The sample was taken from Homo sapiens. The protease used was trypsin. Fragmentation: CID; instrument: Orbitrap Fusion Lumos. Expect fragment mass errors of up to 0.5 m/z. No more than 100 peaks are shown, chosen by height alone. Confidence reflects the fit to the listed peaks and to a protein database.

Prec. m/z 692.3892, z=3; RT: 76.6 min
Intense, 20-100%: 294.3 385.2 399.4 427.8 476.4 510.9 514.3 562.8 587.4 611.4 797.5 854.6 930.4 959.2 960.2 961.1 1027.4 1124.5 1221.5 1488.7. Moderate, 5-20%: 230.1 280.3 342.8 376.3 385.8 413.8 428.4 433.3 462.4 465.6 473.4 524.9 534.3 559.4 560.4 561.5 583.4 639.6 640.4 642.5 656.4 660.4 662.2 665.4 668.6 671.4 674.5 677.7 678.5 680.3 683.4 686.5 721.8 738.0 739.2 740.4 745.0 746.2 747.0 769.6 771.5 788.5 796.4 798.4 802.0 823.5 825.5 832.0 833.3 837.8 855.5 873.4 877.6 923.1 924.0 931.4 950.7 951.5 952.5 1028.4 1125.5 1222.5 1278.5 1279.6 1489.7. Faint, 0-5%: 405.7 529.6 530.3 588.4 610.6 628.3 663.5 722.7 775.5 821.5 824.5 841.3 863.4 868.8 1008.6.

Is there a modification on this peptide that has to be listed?
Yes. Modification entry: a TMT 6/10/11-plex tag on the N-terminus, a TMT 6/10/11-plex tag on K1 and carbamidomethylation on C12.

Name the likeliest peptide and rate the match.
[+229.1629]-K[+229.1629]PLGPPPPSYTC[+57.0215]FR
Probability correct: 99%

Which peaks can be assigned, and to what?
294.3: b1 2+; 342.8: b2 2+; 399.4: b3 2+; 427.8: b4 2+; 465.6: y7 2+; 476.4: b5 2+; 514.3: y8 2+; 524.9: b6 2+; 559.4: a1; 562.8: y9 2+; 587.4: b1; 588.4: b1 iso1; 611.4: y10 2+; 639.6: y11 2+; 656.4: a2 or b9-H2O 2+; 665.4: b9 2+; 738.0: b10-H2O 2+; 745.0: y13 2+; 747.0: b10 2+; 769.6: a3; 788.5: b11-H2O 2+; 797.5: b11 2+ or b3; 833.3: y6; 854.6: b4; 855.5: b4 iso1; 877.6: b12 2+; 930.4: y7; 931.4: y7 iso1; 951.5: b13 2+ or b5; 1027.4: y8; 1028.4: y8 iso1; 1124.5: y9; 1125.5: y9 iso1; 1221.5: y10; 1222.5: y10 iso1; 1278.5: y11; 1279.6: y11 iso1; 1488.7: y13; 1489.7: y13 iso1

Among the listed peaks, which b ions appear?
b1, b2, b3, b4, b5, b6, b9, b10 and b12.

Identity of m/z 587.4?
The peak at m/z 587.4 belongs to b1, i.e. the first residue (K), charge 1+.

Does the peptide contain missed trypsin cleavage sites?
It has none.